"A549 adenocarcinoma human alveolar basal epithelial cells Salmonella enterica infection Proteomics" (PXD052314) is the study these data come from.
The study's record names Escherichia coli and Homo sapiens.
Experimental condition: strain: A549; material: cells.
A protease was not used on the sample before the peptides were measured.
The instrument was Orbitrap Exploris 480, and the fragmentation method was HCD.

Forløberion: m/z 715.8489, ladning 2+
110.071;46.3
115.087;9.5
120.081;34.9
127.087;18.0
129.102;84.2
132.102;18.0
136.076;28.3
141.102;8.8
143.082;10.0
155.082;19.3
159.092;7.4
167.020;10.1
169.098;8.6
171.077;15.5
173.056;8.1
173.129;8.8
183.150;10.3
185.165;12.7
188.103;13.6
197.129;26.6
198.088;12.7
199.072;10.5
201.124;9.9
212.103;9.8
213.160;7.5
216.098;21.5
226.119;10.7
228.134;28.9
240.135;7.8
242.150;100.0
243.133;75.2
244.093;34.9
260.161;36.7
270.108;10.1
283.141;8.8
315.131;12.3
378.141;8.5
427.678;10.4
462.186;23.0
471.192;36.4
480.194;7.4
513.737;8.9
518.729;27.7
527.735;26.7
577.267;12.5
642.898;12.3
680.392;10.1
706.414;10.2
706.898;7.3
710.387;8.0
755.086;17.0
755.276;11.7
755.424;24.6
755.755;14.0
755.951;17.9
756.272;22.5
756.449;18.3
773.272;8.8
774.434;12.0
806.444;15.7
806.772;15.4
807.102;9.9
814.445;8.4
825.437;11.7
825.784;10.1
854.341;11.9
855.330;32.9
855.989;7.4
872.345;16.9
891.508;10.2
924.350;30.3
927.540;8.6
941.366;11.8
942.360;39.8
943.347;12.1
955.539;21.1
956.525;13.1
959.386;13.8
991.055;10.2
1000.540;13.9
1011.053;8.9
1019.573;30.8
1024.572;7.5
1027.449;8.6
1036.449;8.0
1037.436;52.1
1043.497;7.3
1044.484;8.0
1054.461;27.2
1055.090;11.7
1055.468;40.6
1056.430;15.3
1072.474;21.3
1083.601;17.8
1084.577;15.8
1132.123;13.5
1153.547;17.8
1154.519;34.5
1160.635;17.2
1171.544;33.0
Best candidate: QSMDSSHVSLVQL (very strong, 99%)
Formula: C59H99N17O22S; Precursor error: -2.7 ppm; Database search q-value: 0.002; From protein: Proliferating cell nuclear antigen (PCNA, P12004); Location: 38-50; Taxon: Homo sapiens; Measured neutral mass: 1429.683 Da; Residues whose order the peaks leave open: Q1-S2, D4-V8
Peak assignments:
- y1, 132.102
- y2, 260.161
- y10, 1084.577
- b2, 216.098
- b8, 872.345
- b9, 959.386
- b9(2+), 480.194
- b10, 1072.474
- b11, 1171.544
- y2-H2O, 242.150
- y2-NH3, 243.133
- b2-H2O, 198.088
- b2-NH3, 199.072
- b7-H2O, 755.276
- b7-NH3, 756.272
- b7-H2O(2+), 378.141
- b8-H2O, 854.341
- b8-NH3, 855.330
- b8-H2O(2+), 427.678
- b9-H2O, 941.366
- b9-NH3, 942.360
- b9-H2O(2+), 471.192
- b10-H2O, 1054.461
- b10-H2O(2+), 527.735
- b11-H2O, 1153.547
- b11-NH3, 1154.519
- b11-H2O(2+), 577.267
- a2, 188.103
- a10, 1044.484
- imm. H, 110.071